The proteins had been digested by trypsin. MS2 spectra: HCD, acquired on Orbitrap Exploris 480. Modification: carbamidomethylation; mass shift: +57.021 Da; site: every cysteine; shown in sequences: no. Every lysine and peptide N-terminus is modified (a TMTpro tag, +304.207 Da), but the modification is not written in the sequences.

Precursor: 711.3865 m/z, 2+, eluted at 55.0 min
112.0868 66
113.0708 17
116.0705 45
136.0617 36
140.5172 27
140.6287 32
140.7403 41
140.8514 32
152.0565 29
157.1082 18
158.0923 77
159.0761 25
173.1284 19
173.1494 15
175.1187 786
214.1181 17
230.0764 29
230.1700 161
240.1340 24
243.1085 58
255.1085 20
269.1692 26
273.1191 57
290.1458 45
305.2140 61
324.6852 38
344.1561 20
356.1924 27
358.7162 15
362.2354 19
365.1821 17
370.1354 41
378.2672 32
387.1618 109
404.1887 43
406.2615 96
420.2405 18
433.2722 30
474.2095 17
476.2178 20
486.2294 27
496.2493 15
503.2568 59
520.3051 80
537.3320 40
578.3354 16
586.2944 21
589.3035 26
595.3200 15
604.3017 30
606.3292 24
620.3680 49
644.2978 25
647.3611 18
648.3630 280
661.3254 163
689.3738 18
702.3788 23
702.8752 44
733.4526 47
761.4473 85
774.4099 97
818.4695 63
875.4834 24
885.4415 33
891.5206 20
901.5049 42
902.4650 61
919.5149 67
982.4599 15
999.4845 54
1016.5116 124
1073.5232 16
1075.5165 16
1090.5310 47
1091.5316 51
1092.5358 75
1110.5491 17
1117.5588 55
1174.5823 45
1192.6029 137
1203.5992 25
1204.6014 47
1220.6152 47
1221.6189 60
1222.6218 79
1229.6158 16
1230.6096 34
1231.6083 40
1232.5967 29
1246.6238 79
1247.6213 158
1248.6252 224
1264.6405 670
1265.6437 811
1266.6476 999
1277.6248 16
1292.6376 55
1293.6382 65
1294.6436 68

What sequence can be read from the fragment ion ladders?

For precursor m/z 711.3865 and charge 2+: neutral mass 1420.758 Da.

Reading from the C-terminal end, the y series starts at water plus a proton (19.018):
y1 175.1187: +156.1009 = R
y2 290.1458: +115.0271 = D
y3 404.1887: +114.0429 = N
y4 503.2568: +99.0681 = V
y5 604.3017: +101.0449 = T
y6 661.3254: +57.0237 = G
y7 774.4099: +113.0845 = L/I
y8 902.4650: +128.0551 = Q
y9 1016.5116: +114.0466 = N
Interval from the last y ion to the full peptide (MH+): 405.25 = T with the terminal +304.21

b series, N-terminal residue first, counted from a proton (1.007):
b1 406.2615: +405.2542 = T with the terminal +304.21
b2 520.3051: +114.0436 = N
b3 648.3630: +128.0579 = Q
b4 761.4473: +113.0843 = L/I
b5 818.4695: +57.0222 = G
b6 919.5149: +101.0454 = T

Answer: the peptide is TNQIGTVNDR, with calculated mass 1420.759 Da. Telling L from I takes more than these masses.

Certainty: almost certain
Assigned peaks: y1+ +R (175.1187); y2+ +D (290.1458); y3+ +N (404.1887); y4+ +V (503.2568); y5+ +T (604.3017); y6+ +G (661.3254); y7+ +I (774.4099); y8+ +Q (902.4650); y9+ +N (1016.5116); b1+ +T (406.2615); b2+ +N (520.3051); b3+ +Q (648.3630); b4+ +I (761.4473); b5+ +G (818.4695); b6+ +T (919.5149); y1-H2O+ (157.1082); y1-NH3+ (158.0923); y2-NH3+ (273.1191); y3-NH3+ (387.1618); y4-NH3+ (486.2294); y5-H2O+ (586.2944); y6-NH3+ (644.2978); y8-NH3+ (885.4415); y9-NH3+ (999.4845); b6-H2O+ (901.5049); a1+ (378.2672); a3+ (620.3680); a4+ (733.4526); a6+ (891.5206); precursor-H2O++ (702.3788); precursor-NH3++ (702.8752); int(NQI) (356.1924); Imm-R-NH3 (112.0868); whole tag (305.2140)